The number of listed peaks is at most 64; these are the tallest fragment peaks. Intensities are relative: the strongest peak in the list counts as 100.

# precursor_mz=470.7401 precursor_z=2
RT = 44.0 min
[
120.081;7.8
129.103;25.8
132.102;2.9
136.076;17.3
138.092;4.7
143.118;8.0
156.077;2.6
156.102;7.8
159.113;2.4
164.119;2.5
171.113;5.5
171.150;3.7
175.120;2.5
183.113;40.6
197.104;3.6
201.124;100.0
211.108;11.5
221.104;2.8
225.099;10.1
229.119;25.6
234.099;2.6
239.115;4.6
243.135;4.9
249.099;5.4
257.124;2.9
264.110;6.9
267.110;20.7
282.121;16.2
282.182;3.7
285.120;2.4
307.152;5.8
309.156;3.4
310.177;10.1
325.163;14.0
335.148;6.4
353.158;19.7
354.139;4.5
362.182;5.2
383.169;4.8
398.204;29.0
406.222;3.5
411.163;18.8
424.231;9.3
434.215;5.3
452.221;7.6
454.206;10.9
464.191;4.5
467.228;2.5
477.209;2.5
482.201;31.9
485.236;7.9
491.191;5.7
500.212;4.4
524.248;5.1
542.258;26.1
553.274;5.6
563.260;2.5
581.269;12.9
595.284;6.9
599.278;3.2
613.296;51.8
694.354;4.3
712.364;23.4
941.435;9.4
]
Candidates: {"EVVAGSHEL": "near certain, 99%"}
Modified residues: none | Monoisotopic mass: 939.4662 Da | Bonds covered: 7 of 8 | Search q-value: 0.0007 | Protein match: Spectrin beta chain, non-erythrocytic 1 (SPTBN1, Q01082) | Residues: 1718-1726 | Organism: Homo sapiens | Neutral mass: 939.466 Da
Peaks accounted for: [(132.10, "y1 +L"), (398.20, "y3 +HE"), (485.24, "y4 +S"), (542.26, "y5 +G"), (613.30, "y6 +A"), (307.15, "y6++"), (712.36, "y7 +V"), (406.22, "y8++ +V"), (229.12, "b2 +EV"), (243.14, "y2-H2O"), (467.23, "y4-H2O"), (524.25, "y5-H2O"), (595.28, "y6-H2O"), (694.35, "y7-H2O"), (211.11, "b2-H2O"), (310.18, "b3-H2O"), (201.12, "a2"), (143.12, "int(VA-CO)"), (171.11, "int(VA)"), (197.10, "int(SH-CO)"), (225.10, "int(SH)"), (239.12, "int(HE-CO)"), (249.10, "int(HE-H2O)"), (264.11, "int(GSH-H2O)"), (267.11, "int(HE)"), (282.12, "int(GSH)"), (353.16, "int(AGSH)"), (354.14, "int(SHE)"), (411.16, "int(GSHE)")]

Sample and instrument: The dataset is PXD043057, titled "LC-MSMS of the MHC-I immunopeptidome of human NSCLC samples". The sample was sourced from Homo sapiens. Sample conditions: material: lung tumor tissue; clinical group: non-small cell lung carcinoma; extract: MHC class I immunoprecipitation (W6/32), eluted peptides. Take into account that no protease digestion was applied to these peptides. For these measurements the instrument was orbitrap.